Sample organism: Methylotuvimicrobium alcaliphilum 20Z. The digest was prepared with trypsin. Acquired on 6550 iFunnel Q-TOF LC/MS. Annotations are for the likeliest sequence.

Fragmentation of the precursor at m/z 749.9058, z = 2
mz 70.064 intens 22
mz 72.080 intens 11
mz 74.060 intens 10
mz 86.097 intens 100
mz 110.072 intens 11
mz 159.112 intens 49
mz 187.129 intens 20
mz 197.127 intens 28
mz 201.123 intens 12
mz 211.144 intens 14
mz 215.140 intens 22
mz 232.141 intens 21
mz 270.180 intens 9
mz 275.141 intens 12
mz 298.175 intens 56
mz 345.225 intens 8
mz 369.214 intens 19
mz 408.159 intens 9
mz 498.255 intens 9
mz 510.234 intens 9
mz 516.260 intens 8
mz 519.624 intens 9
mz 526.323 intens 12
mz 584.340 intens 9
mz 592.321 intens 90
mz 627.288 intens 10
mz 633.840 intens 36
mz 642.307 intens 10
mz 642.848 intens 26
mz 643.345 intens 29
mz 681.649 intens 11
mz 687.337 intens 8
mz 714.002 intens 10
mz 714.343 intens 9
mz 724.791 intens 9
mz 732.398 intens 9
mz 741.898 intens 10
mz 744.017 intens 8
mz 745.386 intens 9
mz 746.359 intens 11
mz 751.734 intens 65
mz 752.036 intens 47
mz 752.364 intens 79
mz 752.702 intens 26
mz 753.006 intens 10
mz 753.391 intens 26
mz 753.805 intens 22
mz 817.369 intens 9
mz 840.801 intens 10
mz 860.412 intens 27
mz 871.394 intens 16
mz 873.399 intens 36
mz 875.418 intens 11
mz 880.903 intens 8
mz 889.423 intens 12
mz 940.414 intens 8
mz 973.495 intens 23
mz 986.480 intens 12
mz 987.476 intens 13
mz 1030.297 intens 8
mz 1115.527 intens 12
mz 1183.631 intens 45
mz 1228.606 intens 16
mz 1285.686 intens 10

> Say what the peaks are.
y2 +GR (232.141); y3 +I (345.225); y7 (745.386); y8 +D (860.412); y9 +I (973.495); y11 +PL (1183.631); y11^2+ (592.321); y12^2+ +T (642.848); b2 +IT (215.140); b5 +TPL (526.323); y12-18^2+ (633.840); b2-18 (197.127); b3-18 (298.175); int PL (211.144); immonium P (70.064); immonium V (72.080); immonium T (74.060); immonium L/I (86.097); y12^2+ M+1 (643.345)

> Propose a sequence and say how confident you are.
{"ITTPLIDDVDAIGR": 0.99}